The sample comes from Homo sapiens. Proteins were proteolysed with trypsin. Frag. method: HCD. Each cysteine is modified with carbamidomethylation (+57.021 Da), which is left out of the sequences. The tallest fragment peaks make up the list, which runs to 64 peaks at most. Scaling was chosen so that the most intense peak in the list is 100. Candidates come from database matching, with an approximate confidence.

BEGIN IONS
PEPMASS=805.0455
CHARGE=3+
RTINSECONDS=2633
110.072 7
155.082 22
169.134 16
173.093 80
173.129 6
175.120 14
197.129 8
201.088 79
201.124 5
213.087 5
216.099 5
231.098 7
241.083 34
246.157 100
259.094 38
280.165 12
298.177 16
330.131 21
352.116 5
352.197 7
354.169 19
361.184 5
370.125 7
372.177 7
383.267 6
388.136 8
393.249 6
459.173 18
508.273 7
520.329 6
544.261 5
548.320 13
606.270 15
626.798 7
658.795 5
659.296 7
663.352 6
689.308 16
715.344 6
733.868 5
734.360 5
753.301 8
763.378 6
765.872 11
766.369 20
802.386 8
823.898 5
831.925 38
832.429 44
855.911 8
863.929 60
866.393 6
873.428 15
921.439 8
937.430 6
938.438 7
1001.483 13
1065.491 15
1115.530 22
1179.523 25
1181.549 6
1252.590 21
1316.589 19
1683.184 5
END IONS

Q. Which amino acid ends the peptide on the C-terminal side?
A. Arginine, R.

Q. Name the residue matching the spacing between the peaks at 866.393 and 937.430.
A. The observed gap, 71.037, agrees with the residue mass of alanine (A), 71.037.

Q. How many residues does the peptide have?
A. It contains 21 residues.

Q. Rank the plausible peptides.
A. AEEELDPVTLHNQALM(+15.99)NMDAR [confident]

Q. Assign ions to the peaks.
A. {"110.072": "immonium H", "169.134": "int(PV-CO)", "173.093": "a2", "173.129": "int(VT-CO)", "175.120": "y1", "197.129": "int(PV)", "201.088": "b2", "201.124": "int(VT)", "213.087": "int(DP)", "231.098": "int(EE-CO)", "241.083": "int(EE-H2O)", "246.157": "y2", "259.094": "int(EE)", "280.165": "int(PVT-H2O)", "298.177": "int(PVT)", "330.131": "b3", "352.197": "int(TLH)", "354.169": "int(EEL-H2O)", "361.184": "y3", "370.125": "int(EEE-H2O)", "372.177": "int(EEL)", "388.136": "int(EEE)", "459.173": "b4", "548.320": "int(PVTLH)", "606.270": "y5", "626.798": "y11-CH4SO^2", "658.795": "y11^2", "659.296": "y11^2 isotope", "689.308": "y6-CH4SO", "715.344": "y12^2", "733.868": "y13-CH4SO^2", "753.301": "y6", "765.872": "y13^2", "831.925": "y15-CH4SO^2", "832.429": "y15-CH4SO^2 isotope", "863.929": "y15^2", "866.393": "y7", "873.428": "y8-CH4SO", "921.439": "y16^2", "937.430": "y8", "938.438": "y8 isotope", "1001.483": "y9-CH4SO", "1065.491": "y9", "1115.530": "y10-CH4SO", "1179.523": "y10", "1252.590": "y11-CH4SO", "1316.589": "y11"}

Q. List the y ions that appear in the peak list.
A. y1, y2, y3, y5, y6, y7, y8, y9, y10, y11, y12, y13, y15 and y16.

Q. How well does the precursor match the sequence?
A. We calculate m/z 805.0423, so the error is +4.0 ppm.

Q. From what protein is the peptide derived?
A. Intraflagellar transport protein 70B (IFT70B, Q8N4P2), residues 281 to 301; number of other genes with the same peptide: 1.

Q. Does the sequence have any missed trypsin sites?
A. No missed cleavages.